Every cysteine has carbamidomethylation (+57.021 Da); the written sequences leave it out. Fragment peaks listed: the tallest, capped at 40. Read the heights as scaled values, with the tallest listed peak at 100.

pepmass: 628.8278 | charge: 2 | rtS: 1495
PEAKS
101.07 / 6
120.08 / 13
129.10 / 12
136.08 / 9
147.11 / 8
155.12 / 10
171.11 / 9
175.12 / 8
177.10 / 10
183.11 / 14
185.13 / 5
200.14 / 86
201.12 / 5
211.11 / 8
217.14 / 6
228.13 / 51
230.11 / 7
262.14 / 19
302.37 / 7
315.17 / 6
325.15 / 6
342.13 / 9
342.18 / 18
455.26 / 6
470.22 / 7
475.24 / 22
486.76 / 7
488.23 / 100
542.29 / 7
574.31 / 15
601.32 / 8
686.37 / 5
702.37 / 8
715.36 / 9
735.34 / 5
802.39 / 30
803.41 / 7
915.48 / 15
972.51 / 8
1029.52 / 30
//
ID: NLNLSNIPEDK (99%)
Formula: C53H89N15O20 | Intensity explained: 73% | Bonds covered: 8 of 10 | Cleavage: one end was not made by the enzyme | Order taken from the database: N1-L2, P8-E9
Ion assignments: 129.10: y1-H2O | 147.11: y1 | 183.11: int(LS-H2O) | 200.14: a2 | 201.12: int(LS) | 211.11: b2-NH3 | 228.13: b2 | 262.14: y2 | 315.17: int(NLS) | 325.15: b3-NH3 | 342.13: int(PED) | 342.18: b3 | 455.26: b4 | 470.22: y4-H2O | 488.23: y4 | 542.29: b5 | 601.32: y5 | 715.36: y6 | 802.39: y7 | 915.48: y8 | 1029.52: y9

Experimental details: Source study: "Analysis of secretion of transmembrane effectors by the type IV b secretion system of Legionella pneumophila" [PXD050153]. In terms of species, the sample is from Legionella pneumophila. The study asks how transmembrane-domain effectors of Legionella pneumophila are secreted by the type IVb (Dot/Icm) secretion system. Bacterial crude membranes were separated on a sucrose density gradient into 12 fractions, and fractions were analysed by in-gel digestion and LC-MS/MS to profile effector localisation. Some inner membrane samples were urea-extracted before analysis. The proteins were cleaved with trypsin. Acquisition details: instrument Q Exactive, fragmentation HCD.